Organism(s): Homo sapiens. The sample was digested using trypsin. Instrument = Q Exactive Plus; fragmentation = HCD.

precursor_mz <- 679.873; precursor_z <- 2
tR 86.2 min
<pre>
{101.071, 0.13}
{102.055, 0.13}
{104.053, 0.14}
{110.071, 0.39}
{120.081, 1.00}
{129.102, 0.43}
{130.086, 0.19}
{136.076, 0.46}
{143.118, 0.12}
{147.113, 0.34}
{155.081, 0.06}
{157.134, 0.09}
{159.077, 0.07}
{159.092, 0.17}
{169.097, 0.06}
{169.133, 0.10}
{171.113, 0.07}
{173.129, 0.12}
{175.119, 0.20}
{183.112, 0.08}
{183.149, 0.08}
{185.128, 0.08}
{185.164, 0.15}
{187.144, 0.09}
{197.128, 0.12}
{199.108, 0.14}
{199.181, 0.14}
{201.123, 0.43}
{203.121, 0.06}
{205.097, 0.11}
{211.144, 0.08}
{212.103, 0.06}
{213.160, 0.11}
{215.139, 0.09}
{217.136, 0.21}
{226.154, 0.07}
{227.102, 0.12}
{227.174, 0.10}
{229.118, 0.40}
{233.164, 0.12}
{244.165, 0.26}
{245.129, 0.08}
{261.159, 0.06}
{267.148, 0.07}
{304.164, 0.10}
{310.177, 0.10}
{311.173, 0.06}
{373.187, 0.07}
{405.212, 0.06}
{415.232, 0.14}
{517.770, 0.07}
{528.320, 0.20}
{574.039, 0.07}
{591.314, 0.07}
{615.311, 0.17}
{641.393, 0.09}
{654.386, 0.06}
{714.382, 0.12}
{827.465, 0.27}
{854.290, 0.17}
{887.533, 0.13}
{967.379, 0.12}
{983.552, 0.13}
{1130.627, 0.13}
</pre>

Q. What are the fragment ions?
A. y1 147.113; y2 310.177; y5 615.311; y6 714.382; y7 827.465; y9 983.552; y10 1130.627; b2 229.118; y1-18 129.102; y1-17 130.086; a2 201.123; int. FGV 304.164; int. VSFA 405.212; immonium E 102.055; immonium F 120.081; immonium Y 136.076

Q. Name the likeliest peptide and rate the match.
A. VEFGVLVSFAYK
Confidence in the match: firm, 99%

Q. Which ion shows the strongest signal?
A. It is immonium F at m/z 120.081: the immonium ion of phenylalanine.

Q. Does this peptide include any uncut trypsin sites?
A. None present.

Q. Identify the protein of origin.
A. Valine--tRNA ligase (VARS1, P26640), residues 510 to 521.